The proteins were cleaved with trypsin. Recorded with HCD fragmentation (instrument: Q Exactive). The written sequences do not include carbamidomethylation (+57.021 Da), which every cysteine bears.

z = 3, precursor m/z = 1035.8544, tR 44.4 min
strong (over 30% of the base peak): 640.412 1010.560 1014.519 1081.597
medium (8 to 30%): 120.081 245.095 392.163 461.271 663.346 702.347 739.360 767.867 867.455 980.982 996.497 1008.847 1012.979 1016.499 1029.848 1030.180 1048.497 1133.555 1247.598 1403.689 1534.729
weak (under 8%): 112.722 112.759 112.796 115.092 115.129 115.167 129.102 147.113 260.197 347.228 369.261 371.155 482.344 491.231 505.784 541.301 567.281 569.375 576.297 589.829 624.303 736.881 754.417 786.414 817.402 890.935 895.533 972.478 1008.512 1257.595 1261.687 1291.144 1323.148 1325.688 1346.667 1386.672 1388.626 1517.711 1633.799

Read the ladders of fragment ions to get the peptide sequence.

The precursor sits at m/z 1035.8544 with charge 3+, so the neutral mass is 3104.541 Da.

Starting from water plus a proton (19.018), the y series reads from the C-terminus:
y1 147.113: +128.095 = K
y2 260.197: +113.084 = L/I
y3 347.228: +87.031 = S
y4 461.271: +114.043 = N
y5 576.297: +115.026 = D
y6 739.360: +163.063 = Y
y7 867.455: +128.095 = K
y8 996.497: +129.042 = E
y9 1133.555: +137.058 = H
y10 1247.598: +114.043 = N
y11 1346.667: +99.069 = V
y12 1403.689: +57.022 = G
y13 1534.729: +131.040 = M
y14 1633.799: +99.070 = V
Mass difference, last y ion to MH+: 1471.75 = residues left unassigned

b series from the N-terminal end, starting value H+ (1.007):
b(n) 369.261: +368.254 = residues left unassigned
b(n) 482.344: +113.083 = L/I
b(n) 569.375: +87.031 = S
b(n) 640.412: +71.037 = A
b(n) 895.533: +255.121 = residues left unassigned
b(n) 1010.560: +115.027 = D
b(n) 1081.597: +71.037 = A
b(n) 1325.688: +244.091 = a gap consistent with M(+15.99) + P

The complement of y 1633.799 lies 147.07 from b 1325.688: F

The steps fix (368.254 Da)LSA(255.121 Da)DA(244.091 Da)FVMGVNHEKYDNSLK, where a mass stands for residues that they leave open. Any L could be I.

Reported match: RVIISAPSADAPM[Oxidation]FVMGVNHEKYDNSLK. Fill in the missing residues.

368.254 Da is RVI, whose residues add up to 368.254.
255.121 Da is PSA, whose residues add up to 255.122.
244.091 Da is PM[Oxidation], whose residues add up to 244.088.
Total: 3104.542 Da calculated, 3104.541 Da from the precursor.

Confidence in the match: confident, 99%
Assignments: 120.08 b2-17^2; 129.10 y1-18; 147.11 y1; 245.10 int. PM[Oxidation]; 260.20 y2; 347.23 y3; 369.26 b3; 371.16 int. PSAD; 392.16 int. PM[Oxidation]F; 461.27 y4; 482.34 b4; 491.23 int. PM[Oxidation]FV; 505.78 b10^2; 541.30 b11^2; 567.28 y9^2; 569.38 b5; 576.30 y5; 589.83 b12^2; 624.30 y10^2; 640.41 b6; 663.35 b13^2; 702.35 y12^2; 736.88 b14^2; 739.36 y6; 767.87 y13^2; 786.41 b15^2; 817.40 y14^2; 867.46 y7; 890.94 y15^2; 895.53 b9; 980.98 y17-64^2; 996.50 y8; 1010.56 b10; 1012.98 y17^2; 1014.52 p-64^3; 1016.50 y18-64^2; 1029.85 p-18^3; 1030.18 p-17^3; 1048.50 y18^2; 1081.60 b11; 1133.56 y9; 1247.60 y10; 1261.69 b13-64; 1323.15 b24^2; 1325.69 b13; 1346.67 y11; 1386.67 y12-17; 1403.69 y12; 1517.71 y13-17; 1534.73 y13; 1633.80 y14